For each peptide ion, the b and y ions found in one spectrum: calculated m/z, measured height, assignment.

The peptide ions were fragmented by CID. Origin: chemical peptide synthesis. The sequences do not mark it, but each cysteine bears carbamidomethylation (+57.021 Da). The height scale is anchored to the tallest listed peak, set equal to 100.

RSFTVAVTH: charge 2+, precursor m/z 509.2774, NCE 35
1. 156.08[37] y1
2. 257.12[41] y2
3. 331.68[3] b6++
4. 356.19[13] y3
5. 381.22[3] b7++
6. 391.21[2] b3
7. 427.23[10] y4
8. 431.23[2] y8++
9. 431.74[11] b8++
10. 492.26[17] b4
11. 526.30[3] y5
12. 591.32[12] b5
13. 662.36[26] b6
14. 761.43[90] b7
15. 861.45[4] y8
16. 862.48[100] b8

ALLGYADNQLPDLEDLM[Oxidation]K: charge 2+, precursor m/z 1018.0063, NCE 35
1. 407.23[2] y3
2. 518.30[2] b5
3. 522.26[10] y4
4. 589.33[3] b6
5. 651.30[6] y5
6. 704.36[4] b7
7. 764.39[5] y6
8. 818.40[2] b8
9. 840.89[1] y14++
10. 869.40[8] y15++
11. 879.41[3] y7
12. 925.95[12] y16++
13. 946.46[13] b9
14. 976.47[100] y8
15. 1059.55[35] b10
16. 1089.55[22] y9
17. 1217.61[4] y10
18. 1271.63[2] b12
19. 1331.65[7] y11
20. 1384.71[5] b13
21. 1446.68[9] y12
22. 1513.75[7] b14
23. 1517.72[9] y13
24. 1628.78[2] b15
25. 1741.86[2] b16
26. 1888.90[2] b17

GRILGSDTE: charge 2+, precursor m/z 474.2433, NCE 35
1. 148.06[26] y1
2. 214.13[6] b2
3. 249.11[32] y2
4. 327.21[21] b3
5. 364.14[15] y3
6. 400.72[74] b8++
7. 440.30[82] b4
8. 451.17[24] y4
9. 497.32[18] b5
10. 508.19[41] y5
11. 584.35[35] b6
12. 621.27[18] y6
13. 699.38[47] b7
14. 734.36[6] y7
15. 800.43[100] b8

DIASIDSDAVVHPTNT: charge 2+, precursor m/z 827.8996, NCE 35
1. 300.16[7] b3
2. 335.16[1] y3
3. 387.19[14] b4
4. 432.21[56] y4
5. 500.27[9] b5
6. 569.27[100] y5
7. 615.30[11] b6
8. 634.81[2] y12++
9. 660.83[3] b13++
10. 668.34[63] y6
11. 678.33[8] y13++
12. 702.33[12] b7
13. 711.35[6] b14++
14. 713.84[27] y14++
15. 767.40[89] y7
16. 768.37[42] b15++
17. 770.39[4] y15++
18. 817.36[6] b8
19. 838.44[21] y8
20. 888.39[40] b9
21. 953.47[21] y9
22. 987.46[34] b10
23. 1040.50[34] y10
24. 1086.53[81] b11
25. 1155.53[94] y11
26. 1223.59[87] b12
27. 1268.61[19] y12
28. 1320.64[1] b13
29. 1355.64[19] y13
30. 1421.69[8] b14
31. 1426.68[5] y14

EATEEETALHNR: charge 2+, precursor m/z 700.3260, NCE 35
1. 289.16[32] y2
2. 302.13[3] b3
3. 356.20[1] y6++
4. 420.72[3] y7++
5. 426.22[100] y3
6. 431.18[5] b4
7. 485.24[13] y8++
8. 539.30[86] y4
9. 549.76[20] y9++
10. 560.22[9] b5
11. 600.29[69] y10++
12. 610.34[64] y5
13. 613.27[3] b11++
14. 635.80[29] y11++
15. 689.26[2] b6
16. 711.39[71] y6
17. 790.31[6] b7
18. 840.43[82] y7
19. 861.35[12] b8
20. 969.47[62] y8
21. 974.43[11] b9
22. 1098.52[19] y9
23. 1111.49[27] b10
24. 1199.57[10] y10
25. 1225.53[9] b11

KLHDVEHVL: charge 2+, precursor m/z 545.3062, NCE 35
1. 231.17[3] y2
2. 242.19[3] b2
3. 361.70[2] b6++
4. 368.23[4] y3
5. 379.25[3] b3
6. 424.72[10] y7++
7. 430.22[27] b7++
8. 479.76[100] b8++
9. 481.26[8] y8++
10. 494.27[6] b4
11. 497.27[3] y4
12. 593.34[3] b5
13. 596.34[5] y5
14. 711.37[6] y6
15. 722.38[4] b6
16. 848.43[8] y7
17. 859.44[8] b7
18. 961.51[4] y8

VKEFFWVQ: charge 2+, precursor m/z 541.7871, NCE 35
1. 228.17[11] b2
2. 246.14[33] y2
3. 357.21[8] b3
4. 432.22[56] y3
5. 468.75[11] b7++
6. 504.28[45] b4
7. 579.29[40] y4
8. 651.35[76] b5
9. 726.36[7] y5
10. 837.43[58] b6
11. 855.40[29] y6
12. 936.50[100] b7

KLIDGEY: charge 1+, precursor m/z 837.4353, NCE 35
1. 311.12[3] y2
2. 355.27[19] b3
3. 368.15[2] y3
4. 470.30[100] b4
5. 483.17[5] y4
6. 527.32[9] b5
7. 596.26[13] y5
8. 656.36[98] b6
9. 709.34[11] y6

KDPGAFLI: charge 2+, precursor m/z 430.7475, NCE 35
1. 132.10[12] y1
2. 244.13[29] b2
3. 245.19[11] y2
4. 365.20[29] b7++
5. 392.25[11] y3
6. 469.24[10] b5
7. 616.31[18] b6
8. 617.37[100] y6
9. 729.39[66] b7

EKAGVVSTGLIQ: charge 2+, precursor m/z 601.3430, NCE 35
1. 258.14[5] b2
2. 260.16[26] y2
3. 329.18[3] b3
4. 373.24[2] y3
5. 386.20[2] b4
6. 430.27[8] y4
7. 471.77[21] b10++
8. 485.27[15] b5
9. 528.31[16] b11++
10. 531.31[16] y5
11. 536.82[4] y11++
12. 584.34[37] b6
13. 618.35[64] y6
14. 671.37[7] b7
15. 717.41[41] y7
16. 772.42[10] b8
17. 816.48[2] y8
18. 829.44[15] b9
19. 873.50[4] y9
20. 942.53[30] b10
21. 944.54[24] y10
22. 1055.61[100] b11